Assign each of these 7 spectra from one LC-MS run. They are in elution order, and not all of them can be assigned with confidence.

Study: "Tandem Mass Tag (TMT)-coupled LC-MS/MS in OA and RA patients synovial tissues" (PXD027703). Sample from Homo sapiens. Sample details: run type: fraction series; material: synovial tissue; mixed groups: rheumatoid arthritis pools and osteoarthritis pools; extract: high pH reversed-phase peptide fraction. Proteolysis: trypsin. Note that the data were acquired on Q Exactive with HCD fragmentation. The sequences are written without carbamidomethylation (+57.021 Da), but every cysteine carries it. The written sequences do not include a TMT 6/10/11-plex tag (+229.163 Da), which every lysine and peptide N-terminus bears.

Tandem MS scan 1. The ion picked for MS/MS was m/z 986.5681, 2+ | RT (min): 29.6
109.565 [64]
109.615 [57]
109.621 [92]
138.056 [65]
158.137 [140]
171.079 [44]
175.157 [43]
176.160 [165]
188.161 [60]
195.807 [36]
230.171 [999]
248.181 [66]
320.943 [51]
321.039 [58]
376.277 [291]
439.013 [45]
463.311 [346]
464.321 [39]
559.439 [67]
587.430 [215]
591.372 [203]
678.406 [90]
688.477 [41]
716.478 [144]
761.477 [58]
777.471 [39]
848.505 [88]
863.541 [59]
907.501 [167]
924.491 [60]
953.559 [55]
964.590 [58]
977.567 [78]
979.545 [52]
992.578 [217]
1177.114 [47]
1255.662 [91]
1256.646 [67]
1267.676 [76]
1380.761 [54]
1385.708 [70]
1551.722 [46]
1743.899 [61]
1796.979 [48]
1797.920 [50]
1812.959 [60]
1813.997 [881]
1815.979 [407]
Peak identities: y1 +K = 376.277, y2 +S = 463.311, y3 +Q = 591.372, y5 +GL = 761.477, y6 +S = 848.505, y7 +M = 979.545, y9 +FE = 1255.662, b1 +K = 587.430, b2 +E = 716.478, b3 +F = 863.541, b4 +E = 992.578, b7 +MSG = 1267.676, b8 +L = 1380.761, a1 = 559.439, a2 = 688.477, a4 = 964.590, precursor-NH3++ = 977.567, cleaved tag = 230.171
Rank 1: KEFEMSGLQSK via the M+1 peak
ID confidence: 99%
PTMs: only the fixed ones; Share of listed intensity explained: 50%; Cleavages seen: 10 of 10; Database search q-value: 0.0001; Protein match: Myosin-1 (MYH1, P12882); Observed mass: 1971.122 Da (M+1 peak)

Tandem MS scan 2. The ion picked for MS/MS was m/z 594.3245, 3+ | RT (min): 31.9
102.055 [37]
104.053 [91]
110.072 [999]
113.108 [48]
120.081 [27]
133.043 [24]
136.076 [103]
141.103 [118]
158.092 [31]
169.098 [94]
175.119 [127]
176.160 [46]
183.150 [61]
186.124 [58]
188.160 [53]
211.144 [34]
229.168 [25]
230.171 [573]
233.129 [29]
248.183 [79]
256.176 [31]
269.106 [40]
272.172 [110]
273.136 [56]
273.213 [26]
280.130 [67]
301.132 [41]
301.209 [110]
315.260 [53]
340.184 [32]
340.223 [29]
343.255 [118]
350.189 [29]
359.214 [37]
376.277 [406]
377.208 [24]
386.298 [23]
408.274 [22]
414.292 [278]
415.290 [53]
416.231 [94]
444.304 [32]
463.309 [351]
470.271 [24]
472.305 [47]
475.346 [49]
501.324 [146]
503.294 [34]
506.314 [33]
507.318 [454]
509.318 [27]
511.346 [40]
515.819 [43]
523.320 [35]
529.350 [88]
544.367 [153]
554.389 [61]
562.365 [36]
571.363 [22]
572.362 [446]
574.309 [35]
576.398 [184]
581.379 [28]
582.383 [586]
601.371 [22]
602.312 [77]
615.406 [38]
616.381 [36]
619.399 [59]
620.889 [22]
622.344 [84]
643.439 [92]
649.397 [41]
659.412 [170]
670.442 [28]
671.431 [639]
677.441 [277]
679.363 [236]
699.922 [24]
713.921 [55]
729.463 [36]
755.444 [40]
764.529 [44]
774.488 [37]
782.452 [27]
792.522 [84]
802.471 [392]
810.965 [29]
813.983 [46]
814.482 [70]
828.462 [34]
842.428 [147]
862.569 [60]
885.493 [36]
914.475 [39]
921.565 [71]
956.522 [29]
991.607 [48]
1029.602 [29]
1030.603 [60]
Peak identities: y1 +K = 376.277, y2 +M = 507.318, y3 +N[+0.9840] = 622.344, y4 +G = 679.363, y4++ = 340.184, y5 +Y = 842.428, b1 +L = 343.255, b2 +T = 444.304, b3 +G = 501.324, b4 +A = 572.362, b5 +V = 671.431, b6 +M = 802.471, b7++ +H = 470.271, a1 = 315.260, a4 = 544.367, a5 = 643.439, int MH = 269.106, int HY-CO = 273.136, int HY = 301.132, imm M = 104.053, imm H = 110.072, imm Y = 136.076, cleaved tag = 230.171
Rank 1: LTGAVMHYGN[+0.9840]MK
ID confidence: 99%
PTMs: deamidation on N10; Share of listed intensity explained: 51%; Cleavages seen: 11 of 11; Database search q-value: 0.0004; Observed mass: 1779.952 Da

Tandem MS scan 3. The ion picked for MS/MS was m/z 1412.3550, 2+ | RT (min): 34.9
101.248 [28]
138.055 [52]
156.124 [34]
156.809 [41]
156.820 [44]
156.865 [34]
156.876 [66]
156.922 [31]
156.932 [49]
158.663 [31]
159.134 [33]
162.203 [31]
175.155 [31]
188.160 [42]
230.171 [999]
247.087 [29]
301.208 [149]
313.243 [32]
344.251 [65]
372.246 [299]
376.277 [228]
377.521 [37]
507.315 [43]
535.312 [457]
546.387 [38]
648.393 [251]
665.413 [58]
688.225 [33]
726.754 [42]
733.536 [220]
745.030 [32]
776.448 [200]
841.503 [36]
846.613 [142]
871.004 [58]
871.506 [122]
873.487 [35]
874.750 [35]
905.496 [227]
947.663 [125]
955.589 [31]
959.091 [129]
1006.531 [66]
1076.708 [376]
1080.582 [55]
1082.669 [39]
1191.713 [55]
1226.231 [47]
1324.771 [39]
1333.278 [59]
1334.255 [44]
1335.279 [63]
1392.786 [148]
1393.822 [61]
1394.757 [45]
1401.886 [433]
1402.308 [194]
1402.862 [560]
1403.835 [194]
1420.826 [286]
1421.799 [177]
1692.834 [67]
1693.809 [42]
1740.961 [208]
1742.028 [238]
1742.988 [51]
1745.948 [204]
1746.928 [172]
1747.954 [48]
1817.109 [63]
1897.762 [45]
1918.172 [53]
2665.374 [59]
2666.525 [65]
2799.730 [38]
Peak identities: y1 +K = 376.277, y2 +K = 733.536, y3 +L = 846.613, y4 +T = 947.663, y5 +E = 1076.708, y6 +D = 1191.713, y8 +PL = 1401.886, y11++ +TGK = 959.091, b1 +A = 301.208, b2 +A = 372.246, b3 +Y = 535.312, b4 +L = 648.393, b5 +Q = 776.448, b6 +E = 905.496, b7 +T = 1006.531, b9 +GK = 1420.826, b12++ +PLD = 873.487, a2 = 344.251, a3 = 507.315, cleaved tag = 230.171
Rank 1: AAYLQETGKPLDETLKK via the M+2 peak
ID confidence: 99%
PTMs: only the fixed ones; Share of listed intensity explained: 53%; Cleavages seen: 14 of 16; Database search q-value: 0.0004; Protein match: Annexin A1 (ANXA1, P04083); Observed mass: 2822.695 Da (M+2 peak)

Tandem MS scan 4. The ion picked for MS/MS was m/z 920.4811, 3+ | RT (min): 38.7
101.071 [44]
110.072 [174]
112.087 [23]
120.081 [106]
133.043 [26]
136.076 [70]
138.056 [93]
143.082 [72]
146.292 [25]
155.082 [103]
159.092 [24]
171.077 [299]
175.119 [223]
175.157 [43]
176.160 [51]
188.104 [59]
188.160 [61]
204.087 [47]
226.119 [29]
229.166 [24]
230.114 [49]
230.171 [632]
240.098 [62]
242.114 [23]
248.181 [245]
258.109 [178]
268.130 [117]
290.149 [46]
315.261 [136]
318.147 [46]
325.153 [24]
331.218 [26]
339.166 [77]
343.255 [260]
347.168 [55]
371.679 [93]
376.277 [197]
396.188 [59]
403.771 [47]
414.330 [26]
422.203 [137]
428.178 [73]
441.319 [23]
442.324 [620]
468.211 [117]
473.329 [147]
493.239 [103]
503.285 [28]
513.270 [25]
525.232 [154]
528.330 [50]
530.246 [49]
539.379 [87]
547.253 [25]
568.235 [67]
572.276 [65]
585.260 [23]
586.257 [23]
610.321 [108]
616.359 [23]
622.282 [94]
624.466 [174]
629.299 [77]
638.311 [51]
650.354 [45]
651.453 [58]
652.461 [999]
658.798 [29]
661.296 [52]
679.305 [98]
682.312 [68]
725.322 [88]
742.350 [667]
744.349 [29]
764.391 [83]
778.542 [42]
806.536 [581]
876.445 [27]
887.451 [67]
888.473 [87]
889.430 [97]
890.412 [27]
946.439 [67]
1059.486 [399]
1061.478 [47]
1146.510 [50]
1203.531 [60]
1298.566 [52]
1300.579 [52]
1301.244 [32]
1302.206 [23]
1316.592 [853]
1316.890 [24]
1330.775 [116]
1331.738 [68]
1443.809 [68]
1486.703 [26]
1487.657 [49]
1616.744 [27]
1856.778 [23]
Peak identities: y1 +R = 175.119, y2 +D = 290.149, y3 +G = 347.168, y5 +PQ = 572.276, y6 +G = 629.299, y7 +P[+15.9949] = 742.350, y7++ = 371.679, y8 +F = 889.430, y9 +G = 946.439, y10 +P[+15.9949] = 1059.486, y10++ = 530.246, y11 +S = 1146.510, y12 +G = 1203.531, y13 +P[+15.9949] = 1316.592, y13++ = 658.798, y15 +GL = 1486.703, b1 +I = 343.255, b2 +V = 442.324, b3 +P = 539.379, b4 +L = 652.461, b6 +PG = 806.536, b12 = 1330.775, y7-NH3 = 725.322, y13-H2O = 1298.566, a1 = 315.261, a2 = 414.330, a4 = 624.466, a6 = 778.542, int P[+15.9949]G-CO = 143.082, int PG = 155.082, int P[+15.9949]G = 171.077, int PQ = 226.119, int GAE-H2O = 240.098, int P[+15.9949]GA = 242.114, int GAE = 258.109, int GPP[+15.9949] = 268.130, int P[+15.9949]GF = 318.147, int GPP[+15.9949]G = 325.153, int PP[+15.9949]GA = 339.166, int P[+15.9949]GPQ = 396.188, int PGPP[+15.9949]G = 422.203, int P[+15.9949]GAEG = 428.178, int PP[+15.9949]GAE = 468.211, int PGPP[+15.9949]GA = 493.239, int PP[+15.9949]GAEG = 525.232, int P[+15.9949]GPQGD = 568.235, imm Q = 101.071, imm R-NH3 = 112.087, imm F = 120.081, cleaved tag = 230.171
Rank 1: IVPLPGPP[+15.9949]GAEGLP[+15.9949]GSP[+15.9949]GFP[+15.9949]GPQGDR
ID confidence: 70%
Observed mass: 2758.421 Da

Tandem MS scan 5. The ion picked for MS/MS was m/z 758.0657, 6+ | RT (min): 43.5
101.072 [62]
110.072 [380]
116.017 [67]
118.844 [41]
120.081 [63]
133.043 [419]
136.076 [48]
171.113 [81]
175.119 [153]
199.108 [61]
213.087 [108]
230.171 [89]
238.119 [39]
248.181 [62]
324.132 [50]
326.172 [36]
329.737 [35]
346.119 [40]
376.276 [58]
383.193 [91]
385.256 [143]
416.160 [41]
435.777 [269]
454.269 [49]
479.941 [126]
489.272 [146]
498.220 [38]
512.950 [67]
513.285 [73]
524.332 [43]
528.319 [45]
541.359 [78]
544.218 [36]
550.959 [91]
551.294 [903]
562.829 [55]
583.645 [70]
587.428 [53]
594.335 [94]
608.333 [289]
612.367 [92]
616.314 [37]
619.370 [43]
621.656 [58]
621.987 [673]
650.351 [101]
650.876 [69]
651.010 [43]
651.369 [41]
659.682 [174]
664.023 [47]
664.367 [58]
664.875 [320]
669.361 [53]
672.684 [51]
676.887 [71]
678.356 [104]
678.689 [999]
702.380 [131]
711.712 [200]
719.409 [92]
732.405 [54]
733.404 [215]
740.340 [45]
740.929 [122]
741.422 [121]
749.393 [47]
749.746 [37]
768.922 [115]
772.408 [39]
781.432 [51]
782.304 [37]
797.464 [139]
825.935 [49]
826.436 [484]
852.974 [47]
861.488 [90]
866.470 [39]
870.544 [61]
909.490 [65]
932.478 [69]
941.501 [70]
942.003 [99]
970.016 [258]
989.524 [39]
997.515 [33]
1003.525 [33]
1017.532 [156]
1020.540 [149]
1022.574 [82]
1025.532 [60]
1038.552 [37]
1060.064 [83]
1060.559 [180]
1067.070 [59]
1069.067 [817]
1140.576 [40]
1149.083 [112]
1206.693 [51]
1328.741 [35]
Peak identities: y1 +R = 175.119, y3 +PI = 385.256, y4 +R = 541.359, y10++ = 612.367, y11++ +E = 676.887, y13++ +LQ = 797.464, y14++ +Q = 861.488, y15++ +C = 941.501, y16++ +G = 970.016, y17++ +T = 1020.540, y18++ +P = 1069.067, y19++ +C = 1149.083, b1 +K = 587.428, b2++ +A = 329.737, b4 +PD = 870.544, b4++ = 435.777, b7++ +AGG = 528.319, b8++ +C = 608.333, b9 +L = 1328.741, b9++ = 664.875, b10++ +H = 733.404, b10+++ = 489.272, b11++ +A = 768.922, b11+++ = 512.950, b12++ +D = 826.436, b12+++ = 551.294, b13+++ +P = 583.645, b14++ +D = 932.478, b14+++ = 621.987, b15+++ +L = 659.682, b16++ +G = 1017.532, b16+++ = 678.689, b17++ +V = 1067.070, b17+++ = 711.712, y4-NH3 = 524.332, y6-NH3 = 781.432, y7-NH3 = 909.490, y8-NH3 = 1022.574, y10-NH3 = 1206.693, y12-NH3++ = 732.405, y14-NH3++ = 852.974, y18-H2O++ = 1060.064, y18-NH3++ = 1060.559, y19-NH3++ = 1140.576, int LG = 171.113, int PT = 199.108, int PD = 213.087, int HAD = 324.132, int PDL = 326.172, int GCQ = 346.119, int PDLG = 383.193, int CPTG = 416.160, int PTGCQ = 544.218, imm Q = 101.072, imm H = 110.072, imm C(cam) = 133.043, cleaved tag = 230.171, b11+++ 13C = 513.285, y15++ 13C = 942.003
Rank 1: KAPDAGGCLHADPDLGVLCPTGCQLQEALLQQERPIR via the M+1 peak
ID confidence: 99%
PTMs: only the fixed ones; Share of listed intensity explained: 80%; Cleavages seen: 26 of 36; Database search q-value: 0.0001; Protein match: Fibrinogen beta chain (FGB, P02675); Observed mass: 4542.351 Da (M+1 peak)

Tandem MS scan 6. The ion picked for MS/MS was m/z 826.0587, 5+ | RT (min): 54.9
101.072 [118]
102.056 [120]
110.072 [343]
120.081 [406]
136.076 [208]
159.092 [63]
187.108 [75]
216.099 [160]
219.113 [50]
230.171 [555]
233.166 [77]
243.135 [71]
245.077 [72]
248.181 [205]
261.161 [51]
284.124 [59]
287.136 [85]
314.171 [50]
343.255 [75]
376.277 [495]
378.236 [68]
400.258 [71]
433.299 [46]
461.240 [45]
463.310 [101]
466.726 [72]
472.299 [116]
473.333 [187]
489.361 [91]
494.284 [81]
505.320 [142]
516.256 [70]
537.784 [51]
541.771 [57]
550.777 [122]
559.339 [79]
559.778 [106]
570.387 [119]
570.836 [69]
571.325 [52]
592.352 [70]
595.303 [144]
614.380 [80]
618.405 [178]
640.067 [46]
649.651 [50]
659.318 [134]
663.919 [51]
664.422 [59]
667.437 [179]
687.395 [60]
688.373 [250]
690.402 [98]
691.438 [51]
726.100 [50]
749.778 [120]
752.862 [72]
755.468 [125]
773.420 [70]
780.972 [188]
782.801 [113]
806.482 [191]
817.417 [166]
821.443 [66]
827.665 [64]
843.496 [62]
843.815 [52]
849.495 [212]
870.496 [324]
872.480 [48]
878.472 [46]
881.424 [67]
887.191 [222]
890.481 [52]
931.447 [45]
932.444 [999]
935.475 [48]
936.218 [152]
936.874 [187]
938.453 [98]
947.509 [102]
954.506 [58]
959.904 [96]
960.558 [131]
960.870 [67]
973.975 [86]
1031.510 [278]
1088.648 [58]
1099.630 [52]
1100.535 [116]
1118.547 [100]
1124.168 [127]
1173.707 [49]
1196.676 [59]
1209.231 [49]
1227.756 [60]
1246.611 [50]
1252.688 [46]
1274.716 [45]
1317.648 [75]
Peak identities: y1 +K = 376.277, y2 +S = 463.310, y5 +PYF = 870.496, y6 +K = 1227.756, y6++ = 614.380, y7++ +V = 663.919, y9++ +PH = 780.972, y10+++ +K = 640.067, y12++ +EE = 1088.648, y12+++ = 726.100, y13++ +A = 1124.168, y13+++ = 749.778, y14++ +V = 1173.707, y14+++ = 782.801, y15++ +A = 1209.231, y15+++ = 806.482, y16+++ +E = 849.495, y17+++ +L = 887.191, y18+++ +F = 936.218, y19+++ +A = 959.904, b1 +L = 343.255, b2 +E = 472.299, b3 +S = 559.339, b4 +E = 688.373, b5 +E = 817.417, b6 +D = 932.444, b7 +V = 1031.510, b8 +S = 1118.547, b9 +Q = 1246.611, b10 +A = 1317.648, b8-H2O = 1100.535, int VS = 187.108, int SQ = 216.099, int AF = 219.113, int FL-CO = 233.166, int LE = 243.135, int ED = 245.077, int FL = 261.161, int SQA = 287.136, int LEA = 314.171, int AFLE = 461.240, int AEEK = 687.395, imm Q = 101.072, imm E = 102.056, imm H = 110.072, imm F = 120.081, imm Y = 136.076, cleaved tag = 230.171, y7++ 13C = 664.422
Rank 1: LESEEDVSQAFLEAVAEEKPHVKPYFSK via the M+3 peak
ID confidence: 99%
PTMs: only the fixed ones; Share of listed intensity explained: 64%; Cleavages seen: 23 of 27; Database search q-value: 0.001; Protein match: Myosin light chain kinase, smooth muscle (MYLK, Q15746); Observed mass: 4125.257 Da (M+3 peak)

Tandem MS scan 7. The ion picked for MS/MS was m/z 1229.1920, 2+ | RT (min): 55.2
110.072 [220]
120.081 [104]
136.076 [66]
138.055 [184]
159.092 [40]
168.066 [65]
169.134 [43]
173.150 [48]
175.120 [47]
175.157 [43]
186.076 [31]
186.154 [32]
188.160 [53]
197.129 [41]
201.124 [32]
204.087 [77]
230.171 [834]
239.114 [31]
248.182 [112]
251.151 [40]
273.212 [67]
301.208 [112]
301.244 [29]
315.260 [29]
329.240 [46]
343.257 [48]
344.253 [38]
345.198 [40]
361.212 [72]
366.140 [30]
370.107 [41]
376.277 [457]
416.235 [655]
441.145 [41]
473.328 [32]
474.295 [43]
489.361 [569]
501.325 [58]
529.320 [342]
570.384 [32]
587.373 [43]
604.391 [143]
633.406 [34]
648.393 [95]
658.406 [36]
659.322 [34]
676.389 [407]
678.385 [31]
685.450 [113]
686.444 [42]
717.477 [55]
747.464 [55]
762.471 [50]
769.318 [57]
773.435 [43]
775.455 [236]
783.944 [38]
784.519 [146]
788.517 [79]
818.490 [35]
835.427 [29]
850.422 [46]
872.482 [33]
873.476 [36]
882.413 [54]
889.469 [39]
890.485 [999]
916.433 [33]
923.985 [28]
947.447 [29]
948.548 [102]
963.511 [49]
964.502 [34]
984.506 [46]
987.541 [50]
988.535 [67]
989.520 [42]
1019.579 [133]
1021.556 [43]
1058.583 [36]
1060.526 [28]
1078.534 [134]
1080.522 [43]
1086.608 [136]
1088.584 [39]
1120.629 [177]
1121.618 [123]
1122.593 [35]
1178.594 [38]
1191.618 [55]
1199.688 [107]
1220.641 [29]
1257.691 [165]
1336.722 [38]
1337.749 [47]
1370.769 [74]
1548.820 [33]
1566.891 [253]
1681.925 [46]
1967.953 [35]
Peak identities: y1 +K = 376.277, y2 +I = 489.361, y3 +D = 604.391, y4 +L = 717.477, y5 +A = 788.517, y6 +C = 948.548, y7 +A = 1019.579, y8 +T = 1120.629, y9 +H = 1257.691, y10 +L = 1370.769, y12 +PV = 1566.891, y12++ = 783.944, y13 +D = 1681.925, b1 +A = 301.208, b2 +D = 416.235, b3 +I = 529.320, b4 +F = 676.389, b5 +V = 775.455, b6 +D = 890.485, b7 +P = 987.541, b8 +V = 1086.608, b9 +L = 1199.688, b16++ = 984.506, b6-H2O = 872.482, a1 = 273.212, a3 = 501.325, a4 = 648.393, a5 = 747.464, int PV-CO = 169.134, int PV = 197.129, int HT = 239.114, int LH = 251.151, imm H = 110.072, imm F = 120.081, cleaved tag = 230.171
Rank 1: ADIFVDPVLHTACALDIK via the M+1 peak
ID confidence: 99%
PTMs: only the fixed ones; Share of listed intensity explained: 68%; Cleavages seen: 17 of 17; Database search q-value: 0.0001; Protein match: Golgi apparatus protein 1 (GLG1, Q92896); Observed mass: 2456.369 Da (M+1 peak)